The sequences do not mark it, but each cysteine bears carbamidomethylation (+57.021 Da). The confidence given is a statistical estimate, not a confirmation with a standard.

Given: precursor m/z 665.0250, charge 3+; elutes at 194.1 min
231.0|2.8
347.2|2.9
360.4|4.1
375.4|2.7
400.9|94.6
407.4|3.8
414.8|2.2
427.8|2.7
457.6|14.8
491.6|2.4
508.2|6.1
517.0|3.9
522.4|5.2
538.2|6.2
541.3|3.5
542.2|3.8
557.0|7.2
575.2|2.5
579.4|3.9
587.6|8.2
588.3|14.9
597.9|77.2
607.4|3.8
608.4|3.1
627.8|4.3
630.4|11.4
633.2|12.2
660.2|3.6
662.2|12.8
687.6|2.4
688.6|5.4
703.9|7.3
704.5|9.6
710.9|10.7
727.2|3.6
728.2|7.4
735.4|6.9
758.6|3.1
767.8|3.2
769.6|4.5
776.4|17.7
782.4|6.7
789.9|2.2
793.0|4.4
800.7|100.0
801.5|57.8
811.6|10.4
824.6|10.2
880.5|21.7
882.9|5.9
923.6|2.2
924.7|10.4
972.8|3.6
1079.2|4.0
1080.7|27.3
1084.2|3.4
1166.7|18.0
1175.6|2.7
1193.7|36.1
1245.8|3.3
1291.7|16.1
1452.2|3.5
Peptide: VMALGDFFAQIPGADILSK
Estimated probability: 99%
Competing matches: none
Modified residues: none | Chemical formula: C92H145N21O26S | Calculated mass: 1992.0390 Da | Matched intensity: 51% | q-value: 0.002 | Taxon: Desulfonema limicola | Precursor neutral mass: 1992.053 Da | Order not fixed by the main ion series: V1-D6, A9-Q10, P12-D15, S18-K19
Ion assignments: y3 at 347.2 | y8²⁺ at 400.9 | y9²⁺ at 457.6 | y11²⁺ at 557.0 | b6 at 587.6 | y12²⁺ at 630.4 | b15-H2O²⁺ at 758.6 | b15²⁺ at 767.8 | y8 at 800.7 | y8+i at 801.5 | b17²⁺ at 880.5 | b10 at 1080.7 | b11 at 1193.7

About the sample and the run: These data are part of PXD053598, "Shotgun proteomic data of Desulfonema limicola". Origin (species): Desulfonema limicola str. Jadebusen. The proteins had been digested by trypsin. The spectra were recorded on Bruker Daltonics amaZon series. Fragments were measured at unit resolution, so match them within 0.5 m/z.